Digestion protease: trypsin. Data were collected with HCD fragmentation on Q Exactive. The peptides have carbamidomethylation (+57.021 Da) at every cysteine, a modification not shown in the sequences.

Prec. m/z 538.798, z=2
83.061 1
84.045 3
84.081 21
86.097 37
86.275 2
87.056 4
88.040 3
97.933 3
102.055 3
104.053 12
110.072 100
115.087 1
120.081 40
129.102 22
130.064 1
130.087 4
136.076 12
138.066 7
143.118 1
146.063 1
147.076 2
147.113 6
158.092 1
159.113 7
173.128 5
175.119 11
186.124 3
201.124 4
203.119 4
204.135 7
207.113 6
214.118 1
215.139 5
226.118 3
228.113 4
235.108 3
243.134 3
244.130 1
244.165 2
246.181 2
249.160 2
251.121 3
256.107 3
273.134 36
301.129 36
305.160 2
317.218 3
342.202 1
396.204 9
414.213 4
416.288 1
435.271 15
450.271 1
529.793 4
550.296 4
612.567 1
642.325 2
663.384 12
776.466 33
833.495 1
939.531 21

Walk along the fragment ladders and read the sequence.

Precursor m/z = 538.798, charge = 2+, neutral mass = 1075.581 Da.

y-ion series, C-terminus onward, starting at 19.018 (water plus a proton):
y1 175.119: +156.101 = R
y3 435.271: +260.152 = maybe F + L/I; order not shown
y4 550.296: +115.025 = D
y5 663.384: +113.088 = L/I
y6 776.466: +113.082 = L/I
y7 939.531: +163.065 = Y
MH+ minus the last y ion: 137.06 = H

b ladder from the N-terminus, baseline proton = 1.007:
b2 301.129: +300.122 = maybe H + Y, or N + W; order not shown
b3 414.213: +113.084 = L/I
b5 642.325: +228.112 = maybe D + L/I, or E + V, or M + P; order not shown
Between the last b ion and the whole peptide (MH+ - H2O): 416.25 = a gap (residues unknown)

These singly charged ions give only part of the sequence: HYLLD{260.152}R. Read L as L or I.

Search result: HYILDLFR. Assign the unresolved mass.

260.152: LF, 260.152 by calculation
Its calculated mass is 1075.581 Da, and the precursor gives 1075.581.

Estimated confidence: very strong, 99%
Fragment matches:
86.097 imm(L/I)
88.040 imm(D)
110.072 imm(H)
120.081 imm(F)
136.076 imm(Y)
158.092 y1-NH3+
175.119 y1+
273.134 a2+
301.129 b2+
305.160 y2-NH3+
342.202 int. ILD
396.204 b3-H2O+
414.213 b3+
435.271 y3+
529.793 precursor-H2O++
550.296 y4+
642.325 b5+
663.384 y5+
776.466 y6+
939.531 y7+